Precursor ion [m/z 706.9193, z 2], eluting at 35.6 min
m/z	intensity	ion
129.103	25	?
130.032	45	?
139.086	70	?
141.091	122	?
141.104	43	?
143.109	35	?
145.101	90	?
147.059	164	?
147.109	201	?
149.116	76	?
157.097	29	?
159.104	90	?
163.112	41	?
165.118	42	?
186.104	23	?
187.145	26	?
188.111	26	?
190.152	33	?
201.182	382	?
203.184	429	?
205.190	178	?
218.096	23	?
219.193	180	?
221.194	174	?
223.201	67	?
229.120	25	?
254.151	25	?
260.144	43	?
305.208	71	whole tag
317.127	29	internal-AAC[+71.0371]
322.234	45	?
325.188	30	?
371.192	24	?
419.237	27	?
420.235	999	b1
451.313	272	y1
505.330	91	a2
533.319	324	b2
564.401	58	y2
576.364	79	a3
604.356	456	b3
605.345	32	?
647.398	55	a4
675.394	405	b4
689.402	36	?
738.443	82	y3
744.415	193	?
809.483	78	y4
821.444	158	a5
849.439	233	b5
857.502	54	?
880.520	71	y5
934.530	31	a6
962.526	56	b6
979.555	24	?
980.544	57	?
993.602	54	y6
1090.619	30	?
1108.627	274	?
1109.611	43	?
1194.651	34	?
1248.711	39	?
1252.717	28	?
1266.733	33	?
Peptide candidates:
1. [+304.2054]-DLAAC[+71.0371]IK[+304.2054]	0.90
Theoretical neutral mass: 1411.8318 Da
Share of listed intensity explained: 49%
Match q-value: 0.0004
Measured neutral mass: 1411.824 Da

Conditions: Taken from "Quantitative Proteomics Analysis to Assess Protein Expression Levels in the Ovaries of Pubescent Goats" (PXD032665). organism=Capra hircus. The protein sample was treated with trypsin for digestion. The spectra were recorded on Q Exactive HF.